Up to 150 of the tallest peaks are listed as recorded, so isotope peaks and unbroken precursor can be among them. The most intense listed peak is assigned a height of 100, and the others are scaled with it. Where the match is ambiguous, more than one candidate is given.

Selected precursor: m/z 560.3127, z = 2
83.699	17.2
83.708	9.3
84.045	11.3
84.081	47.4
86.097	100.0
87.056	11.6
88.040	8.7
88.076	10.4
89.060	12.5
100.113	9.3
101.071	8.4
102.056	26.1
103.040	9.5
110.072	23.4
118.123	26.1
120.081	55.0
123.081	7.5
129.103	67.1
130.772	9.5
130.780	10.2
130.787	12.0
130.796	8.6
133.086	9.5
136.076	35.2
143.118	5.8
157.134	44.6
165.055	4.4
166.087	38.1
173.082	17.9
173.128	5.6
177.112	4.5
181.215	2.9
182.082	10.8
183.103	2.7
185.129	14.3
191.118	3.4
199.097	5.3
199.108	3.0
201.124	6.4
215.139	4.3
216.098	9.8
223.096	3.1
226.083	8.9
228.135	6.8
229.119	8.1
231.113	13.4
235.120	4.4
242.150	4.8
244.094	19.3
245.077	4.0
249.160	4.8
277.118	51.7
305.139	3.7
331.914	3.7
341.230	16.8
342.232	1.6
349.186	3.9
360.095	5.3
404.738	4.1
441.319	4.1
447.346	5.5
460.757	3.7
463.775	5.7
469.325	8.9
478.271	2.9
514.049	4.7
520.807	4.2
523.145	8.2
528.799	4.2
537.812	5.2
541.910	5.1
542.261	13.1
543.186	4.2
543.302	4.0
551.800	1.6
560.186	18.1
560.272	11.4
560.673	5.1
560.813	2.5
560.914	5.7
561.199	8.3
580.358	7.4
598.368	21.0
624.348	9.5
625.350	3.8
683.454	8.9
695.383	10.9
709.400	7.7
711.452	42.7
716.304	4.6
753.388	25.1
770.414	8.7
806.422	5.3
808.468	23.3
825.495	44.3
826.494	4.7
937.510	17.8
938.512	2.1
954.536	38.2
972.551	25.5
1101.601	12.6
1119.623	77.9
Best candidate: AIRKELNEF
Assignment confidence: near certain, 99%
Also possible: n/a
Modifications: none
Monoisotopic mass: 1118.6084 Da
Bonds covered: 7 of 8
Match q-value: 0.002
Marked peaks:
| m/z | ion |
|---|---|
| 86.097 | imm. L/I |
| 1119.623 | p |
| 120.081 | imm. F |
| 277.118 | y2-H2O |
| 84.081 | imm. K-NH3 |
| 157.134 | a2 |
| 825.495 | b7 |
| 711.452 | b6 |
| 954.536 | b8 |
| 166.087 | y1 |
| 102.056 | imm. E |
| 808.468 | b7-NH3 |
| 598.368 | b5 |
| 937.510 | b8-NH3 |
| 341.230 | b3 |
| 185.129 | b2 |
| 87.056 | imm. N |
| 84.045 | imm. E-H2O |
| 683.454 | a6 |
| 469.325 | b4 |
| 580.358 | b5-H2O |
| 826.494 | b7 isotope |
| 404.738 | b7-NH3++ |
| 938.512 | b8-NH3 isotope |
| 551.800 | p-NH3++ |
| 342.232 | b3 isotope |

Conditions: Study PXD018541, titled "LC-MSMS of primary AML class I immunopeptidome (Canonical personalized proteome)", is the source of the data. Sample from Homo sapiens. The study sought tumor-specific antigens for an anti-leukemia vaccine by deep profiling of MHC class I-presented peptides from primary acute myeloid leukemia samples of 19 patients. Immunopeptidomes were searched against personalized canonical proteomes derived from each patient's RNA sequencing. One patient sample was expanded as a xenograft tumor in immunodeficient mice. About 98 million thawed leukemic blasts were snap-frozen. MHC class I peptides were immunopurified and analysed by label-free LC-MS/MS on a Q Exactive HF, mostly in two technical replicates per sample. The sample: material: leukemic blasts; clinical group: acute myeloid leukemia; extract: MHC class I peptides. No protease was added before measurement. The instrument was Q Exactive HF.